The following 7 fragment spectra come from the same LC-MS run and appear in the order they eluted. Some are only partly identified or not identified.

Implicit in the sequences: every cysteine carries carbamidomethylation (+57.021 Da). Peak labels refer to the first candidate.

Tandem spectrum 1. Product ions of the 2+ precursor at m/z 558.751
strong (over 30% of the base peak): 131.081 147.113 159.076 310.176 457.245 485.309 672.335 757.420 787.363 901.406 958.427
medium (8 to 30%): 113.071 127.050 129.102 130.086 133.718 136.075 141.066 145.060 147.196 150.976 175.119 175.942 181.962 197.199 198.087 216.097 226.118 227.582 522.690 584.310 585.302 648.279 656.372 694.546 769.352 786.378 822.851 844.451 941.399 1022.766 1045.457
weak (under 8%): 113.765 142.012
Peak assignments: y1 at 147.113, y2 at 310.176, y3 at 457.245, y4 at 585.302, y5 at 672.335, y6 at 787.363, y7 at 901.406, y8 at 958.427, y9 at 1045.457, b2 at 159.076, b3 at 216.097, y1-H2O at 129.102, y1-NH3 at 130.086, y6-H2O at 769.352, y8-NH3 at 941.399, b2-H2O at 141.066, b3-H2O at 198.087, a2 at 131.081, int(SG-H2O) at 127.050, int(SG) at 145.060, imm. Y at 136.075
Assignment: ASGNN(deam)SQFYK
Assignment confidence: favoured, 65%
Competing matches: ASGN(deam)NSQFYK - outside chance, 35%
The peaks do not settle the modification site.

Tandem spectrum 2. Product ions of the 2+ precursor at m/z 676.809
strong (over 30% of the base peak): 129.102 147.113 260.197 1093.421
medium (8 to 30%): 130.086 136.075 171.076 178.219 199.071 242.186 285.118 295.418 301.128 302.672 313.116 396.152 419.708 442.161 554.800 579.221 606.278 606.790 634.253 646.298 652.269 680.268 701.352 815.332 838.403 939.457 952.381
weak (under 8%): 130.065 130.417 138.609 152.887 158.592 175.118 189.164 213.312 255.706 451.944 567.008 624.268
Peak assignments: y1 at 147.113, y2 at 260.197, y5 at 701.352, y6 at 838.403, y6(2+) at 419.708, y7 at 939.457, b2 at 199.071, b3 at 313.116, b6 at 652.269, b7 at 815.332, b9 at 1093.421, y1-H2O at 129.102, y1-NH3 at 130.086, y2-H2O at 242.186, b4-H2O at 396.152, b6-H2O at 634.253, a2 at 171.076, a3 at 285.118, int(HY) at 301.128, int(YYD) at 442.161, int(HYYD) at 579.221, imm. Y at 136.075
Assignment: (+26)-DGNTTHYYDIK
Assignment confidence: probable, 90%
Competing matches: none found

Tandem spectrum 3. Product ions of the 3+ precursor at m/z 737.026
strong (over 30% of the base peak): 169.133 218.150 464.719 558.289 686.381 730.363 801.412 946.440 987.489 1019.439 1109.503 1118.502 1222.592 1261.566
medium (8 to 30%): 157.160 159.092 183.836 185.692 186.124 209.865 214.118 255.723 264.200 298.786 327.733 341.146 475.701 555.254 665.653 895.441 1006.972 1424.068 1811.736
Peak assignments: y2 at 218.150, y5 at 558.289, y6 at 686.381, y7 at 801.412, y8 at 987.489, y17(2+) at 1006.972, b7 at 730.363, b9 at 946.440, b10 at 1109.503, b10(2+) at 555.254, b11 at 1222.592, b9-H2O(2+) at 464.719, a2 at 169.133, int(PQD) at 341.146, imm. W at 159.092
Assignment: (+26)-AVSHTHASEYLWDKPQDAK
Assignment confidence: probable, 85%
Competing matches: none found

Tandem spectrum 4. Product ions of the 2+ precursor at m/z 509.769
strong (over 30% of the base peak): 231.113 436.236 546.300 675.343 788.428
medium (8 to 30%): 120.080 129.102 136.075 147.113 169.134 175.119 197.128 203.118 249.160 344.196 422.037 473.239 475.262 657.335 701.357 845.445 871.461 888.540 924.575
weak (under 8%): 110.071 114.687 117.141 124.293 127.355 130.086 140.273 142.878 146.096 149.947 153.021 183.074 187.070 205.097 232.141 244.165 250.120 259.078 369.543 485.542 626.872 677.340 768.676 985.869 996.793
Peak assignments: y1 at 175.119, y4 at 475.262, y5 at 546.300, y6 at 675.343, y7 at 788.428, y8 at 845.445, b2 at 231.113, b3 at 344.196, b4 at 473.239, y6-H2O at 657.335, a1 at 146.096, a2 at 203.118, imm. F at 120.080
Assignment: (+26)-FGIEAGKDR
Assignment confidence: uncertain, 60%
Competing matches: none found

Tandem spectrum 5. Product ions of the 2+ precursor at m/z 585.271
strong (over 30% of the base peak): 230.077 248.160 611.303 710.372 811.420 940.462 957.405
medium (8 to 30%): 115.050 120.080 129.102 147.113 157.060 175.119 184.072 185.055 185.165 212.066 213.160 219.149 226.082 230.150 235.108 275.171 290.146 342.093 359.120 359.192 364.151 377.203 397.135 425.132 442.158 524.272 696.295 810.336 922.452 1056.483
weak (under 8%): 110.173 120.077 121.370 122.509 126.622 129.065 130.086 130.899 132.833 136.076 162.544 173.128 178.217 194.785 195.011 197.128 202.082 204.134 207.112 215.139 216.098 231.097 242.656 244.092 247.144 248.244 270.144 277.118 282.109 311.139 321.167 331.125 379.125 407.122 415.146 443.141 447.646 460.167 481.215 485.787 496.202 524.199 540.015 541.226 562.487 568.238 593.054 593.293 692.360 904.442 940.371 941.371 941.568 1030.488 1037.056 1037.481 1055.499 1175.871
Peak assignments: y1 at 147.113, y2 at 248.160, y3 at 377.203, y4 at 524.272, y5 at 611.303, y6 at 710.372, y7 at 811.420, y8 at 940.462, y9 at 1055.499, b2 at 230.077, b3 at 359.120, b4 at 460.167, y1-H2O at 129.102, y1-NH3 at 130.086, y2-H2O at 230.150, y3-H2O at 359.192, y5-H2O at 593.293, y6-H2O at 692.360, y8-H2O at 922.452, y9-H2O at 1037.481, b2-H2O at 212.066, b3-NH3 at 342.093, b4-H2O at 442.158, b4-NH3 at 443.141, b5-H2O at 541.226, a2 at 202.082, a3 at 331.125, int(SF-CO) at 207.112, int(ET) at 231.097, int(SF) at 235.108, int(FE) at 277.118, int(SFE) at 364.151, imm. F at 120.080
Assignment: NN(deam)ETVSFETK
Assignment confidence: favoured, 70%
Competing matches: N(deam)NETVSFETK - outside chance, 25%
The peaks do not settle the modification site.

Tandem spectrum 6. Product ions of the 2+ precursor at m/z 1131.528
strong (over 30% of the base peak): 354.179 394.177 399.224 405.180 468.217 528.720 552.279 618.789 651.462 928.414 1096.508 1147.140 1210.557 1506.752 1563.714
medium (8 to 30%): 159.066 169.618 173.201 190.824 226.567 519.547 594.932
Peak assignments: y4 at 552.279, y7 at 928.414, y9 at 1096.508, y10 at 1210.557, y13 at 1563.714, b3-H2O at 394.177, int(PQQ) at 354.179
Assignment: FTYISSPQQNPASAW(diox)FETR
Assignment confidence: uncertain, 40%
Competing matches: none found

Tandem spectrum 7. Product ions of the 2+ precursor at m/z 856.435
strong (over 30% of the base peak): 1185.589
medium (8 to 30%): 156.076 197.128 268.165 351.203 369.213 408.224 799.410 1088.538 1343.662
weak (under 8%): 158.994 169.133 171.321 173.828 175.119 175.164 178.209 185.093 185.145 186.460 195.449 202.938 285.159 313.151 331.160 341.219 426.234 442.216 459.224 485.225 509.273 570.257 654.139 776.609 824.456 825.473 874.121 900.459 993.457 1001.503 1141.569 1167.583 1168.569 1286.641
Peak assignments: y1 at 175.119, y6 at 799.410, y7 at 900.459, y8 at 1001.503, y9 at 1088.538, y10 at 1185.589, y11 at 1286.641, y12 at 1343.662, b2 at 197.128, b3 at 268.165, b4 at 369.213, b5 at 426.234, y10-H2O at 1167.583, y10-NH3 at 1168.569, b4-H2O at 351.203, b5-H2O at 408.224, b6-H2O at 509.273, a2 at 169.133, a4 at 341.219, int(PS) at 185.093, int(ATGT) at 331.160
Assignment: (+26)-IGATGTPSTTYSNLFR
Assignment confidence: favoured, 80%
Competing matches: none found

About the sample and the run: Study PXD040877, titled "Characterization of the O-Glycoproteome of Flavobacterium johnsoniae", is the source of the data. The material is from Flavobacterium johnsoniae UW101. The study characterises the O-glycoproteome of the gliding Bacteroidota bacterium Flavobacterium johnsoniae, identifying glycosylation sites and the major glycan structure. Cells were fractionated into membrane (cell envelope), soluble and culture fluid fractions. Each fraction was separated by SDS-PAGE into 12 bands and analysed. Conditions of this sample: strain: UW101; extract: SDS-PAGE gel bands, trypsin digest. Protein cleavage by trypsin. MS instrument: Orbitrap Fusion Lumos.